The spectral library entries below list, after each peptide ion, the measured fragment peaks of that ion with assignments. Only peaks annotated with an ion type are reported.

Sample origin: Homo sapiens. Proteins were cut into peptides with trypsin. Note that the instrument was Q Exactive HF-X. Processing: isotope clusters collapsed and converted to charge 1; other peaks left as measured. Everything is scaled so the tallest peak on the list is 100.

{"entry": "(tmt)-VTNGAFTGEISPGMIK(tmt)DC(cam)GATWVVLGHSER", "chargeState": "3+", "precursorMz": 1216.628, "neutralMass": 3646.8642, "mass": [110.071,120.081,155.082,175.119,195.088,230.171,288.120,301.245,304.162,329.240,391.195,430.287,528.254,544.331,585.276,601.353,644.395,672.390,698.360,791.464,797.429,819.459,871.494,896.498,920.506,959.517,977.529,1078.577,1082.578,1106.571,1183.624,1219.654,1306.687,1311.683,1471.713,1586.740,1944.001,2057.087,2062.149,2177.178,2342.201,2429.235,2728.378,2851.456,3319.648,3647.881], "i": [9.4,13.5,4.2,28.5,4.6,100.0,3.7,32.7,4.1,42.3,9.9,14.1,6.9,11.0,18.8,12.4,8.8,23.8,13.7,3.8,12.3,14.6,3.5,6.0,10.7,3.6,4.9,4.5,5.5,20.2,5.5,9.8,9.8,4.7,15.8,6.8,9.9,5.7,4.4,10.9,23.3,14.3,3.5,3.7,4.9,63.2], "ann": ["immonium H","immonium F","int(PG)","y1","int(GH)","cleaved tag","int(TGE)","a1","y2","b1","y3","b2","y4","b3","y5","b4","a5","b5","y6","a6","y7","b6","int(PGMIK(tmt)D)","y8","b7","b8-H2O","b8","a9","y9","b9","y10","b10","b11","y12","y13","y14","y15","y16","b16","b17","y19","y20","y23","b23","y29","parent"]}
Estimated confidence: 99%

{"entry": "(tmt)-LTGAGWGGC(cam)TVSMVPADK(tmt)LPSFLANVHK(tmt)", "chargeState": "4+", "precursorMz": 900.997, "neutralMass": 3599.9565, "mass": [104.053,110.072,120.081,133.043,159.092,173.129,201.124,219.081,230.171,343.255,376.277,444.304,471.351,501.326,513.337,572.363,612.406,629.385,641.384,754.470,787.469,797.487,815.465,872.486,929.507,1057.635,1089.539,1172.576,1190.587,1241.729,1358.679,1376.688,1712.070,1977.172,1995.188,2094.257,2312.332], "i": [12.0,22.2,19.9,15.4,30.9,8.9,7.0,8.0,100.0,13.2,51.4,7.8,6.0,7.5,74.4,22.6,8.4,44.1,19.6,32.3,23.6,14.9,54.0,50.5,53.3,7.2,18.4,13.7,13.7,28.8,11.7,10.0,28.1,5.9,94.3,11.9,13.3], "ann": ["immonium M","immonium H","immonium F","immonium C(cam)","immonium W","int(TV-CO)","int(TV)","int(SM)","cleaved tag","b1","y1","b2","int(K(tmt)L)","b3","y2","b4","y3","b5","int(PADK(tmt))","int(PADK(tmt)L)","a6","y5","b6","b7","b8","y7","b9","b10-H2O","b10","y9","b12-H2O","b12","y11","y14-H2O","y14","y15","y17"]}
Estimated confidence: 99%